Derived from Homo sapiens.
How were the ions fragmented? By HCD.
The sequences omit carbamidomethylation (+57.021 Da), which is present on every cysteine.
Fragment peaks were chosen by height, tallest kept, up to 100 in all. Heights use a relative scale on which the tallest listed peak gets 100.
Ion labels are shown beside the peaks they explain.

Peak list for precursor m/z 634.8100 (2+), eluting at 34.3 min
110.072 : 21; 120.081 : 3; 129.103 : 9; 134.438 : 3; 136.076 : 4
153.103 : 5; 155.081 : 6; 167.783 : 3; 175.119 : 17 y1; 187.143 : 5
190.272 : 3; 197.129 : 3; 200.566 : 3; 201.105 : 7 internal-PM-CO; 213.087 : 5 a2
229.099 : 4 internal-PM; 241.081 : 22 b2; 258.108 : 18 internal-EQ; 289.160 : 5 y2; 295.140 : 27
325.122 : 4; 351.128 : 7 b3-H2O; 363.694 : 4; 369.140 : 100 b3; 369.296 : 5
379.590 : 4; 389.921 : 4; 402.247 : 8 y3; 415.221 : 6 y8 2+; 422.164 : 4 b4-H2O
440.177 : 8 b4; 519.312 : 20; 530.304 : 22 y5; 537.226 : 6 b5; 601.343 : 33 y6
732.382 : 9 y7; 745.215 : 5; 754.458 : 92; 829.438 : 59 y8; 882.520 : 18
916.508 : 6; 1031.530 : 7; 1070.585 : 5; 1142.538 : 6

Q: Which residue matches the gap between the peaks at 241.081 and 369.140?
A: With a residue mass of 128.059, glutamine (Q) matches the gap of 128.059.

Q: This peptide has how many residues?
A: Length: 12 residues.

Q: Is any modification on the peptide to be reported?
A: Yes, specifically cyclisation to pyroglutamate on the N-terminus.

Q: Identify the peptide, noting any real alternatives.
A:
1. [Gln->pyro-Glu]-QEQAPMAGALNR (probable)

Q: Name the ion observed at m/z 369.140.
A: Peak at m/z 369.140, assigned b3: the first 3 residues (QEQ), charge 1+.

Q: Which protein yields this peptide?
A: C-type lectin domain family 18 member A (CLEC18A, A5D8T8), residues 34 to 45; it is shared, with other genes numbering 2.

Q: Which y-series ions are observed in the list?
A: y1, y2, y3, y5, y6, y7 and y8.

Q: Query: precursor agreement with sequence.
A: The calculated value is m/z 634.8062, and the resulting error is +5.9 ppm.